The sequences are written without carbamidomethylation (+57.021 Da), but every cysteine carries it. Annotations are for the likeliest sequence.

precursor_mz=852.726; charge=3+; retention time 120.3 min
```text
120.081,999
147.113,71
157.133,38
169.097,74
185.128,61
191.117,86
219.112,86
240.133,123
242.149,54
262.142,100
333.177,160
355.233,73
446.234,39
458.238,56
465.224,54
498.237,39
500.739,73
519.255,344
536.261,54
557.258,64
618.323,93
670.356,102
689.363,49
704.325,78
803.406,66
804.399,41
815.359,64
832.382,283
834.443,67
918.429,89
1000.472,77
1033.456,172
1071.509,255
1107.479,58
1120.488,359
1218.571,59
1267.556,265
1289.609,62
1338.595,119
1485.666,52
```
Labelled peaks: y1 +K (147.11), y2 +D (262.14), y3 +A (333.18), y4 +W (519.26), y5 +V (618.32), y6 +A (689.36), y7 +N (803.41), y8 +D (918.43), y9 +D (1033.46), y10 +S (1120.49), y11 +F (1267.56), y12 +A (1338.60), y13 +F (1485.67), b2 +LA (185.13), b5 +EDQ (557.26), b6 +F (704.33), b7 +Q (832.38), b9 +PA (1000.47), b10 +A (1071.51), b11 +F (1218.57), b12 +A (1289.61), b7-NH3 (815.36), a2 (157.13), int. PA (169.10), int. AF-CO (191.12), int. AF (219.11), int. PAA (240.13), int. PAAFA (458.24), imm. F (120.08)
Best hit: LAEDQFQPAAFAFSDDNAVWADK (0.99)
Mods: none
Theoretical neutral mass: 2555.1605 Da
Stretches of unproven order: L1-A2, E3-Q5, P8-A9

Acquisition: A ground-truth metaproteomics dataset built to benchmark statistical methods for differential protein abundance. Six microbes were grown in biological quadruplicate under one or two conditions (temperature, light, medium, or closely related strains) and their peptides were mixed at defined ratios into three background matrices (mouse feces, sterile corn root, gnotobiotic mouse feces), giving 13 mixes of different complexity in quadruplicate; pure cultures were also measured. Digested with trypsin. Peptides were fragmented with HCD and the spectra were recorded on Orbitrap Exploris 480.